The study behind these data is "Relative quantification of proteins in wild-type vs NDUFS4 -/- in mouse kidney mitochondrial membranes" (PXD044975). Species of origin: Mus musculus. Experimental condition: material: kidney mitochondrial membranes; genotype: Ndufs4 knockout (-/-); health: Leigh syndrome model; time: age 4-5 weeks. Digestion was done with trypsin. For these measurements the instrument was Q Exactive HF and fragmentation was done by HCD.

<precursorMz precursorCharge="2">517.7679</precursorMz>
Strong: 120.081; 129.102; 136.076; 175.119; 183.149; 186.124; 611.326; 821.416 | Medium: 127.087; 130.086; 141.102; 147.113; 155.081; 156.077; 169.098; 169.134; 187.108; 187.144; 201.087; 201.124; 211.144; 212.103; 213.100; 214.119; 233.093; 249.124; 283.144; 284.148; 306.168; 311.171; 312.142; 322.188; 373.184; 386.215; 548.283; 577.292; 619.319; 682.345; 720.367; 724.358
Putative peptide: NVTTAPEFR 99%
Modifications: none
Elemental formula: C45H71N13O15
Calculated monoisotopic mass: 1033.5193 Da
Bond coverage: 6 of 8
Precursor neutral mass: 1033.521 Da
Order not fixed by the main ion series: N1-V2, P6-E7
Marked peaks: 120.081 = imm. F | 186.124 = a2 | 821.416 = y7 | 175.119 = y1 | 322.188 = y2 | 548.283 = y4 | 720.367 = y6 | 214.119 = b2 | 619.319 = y5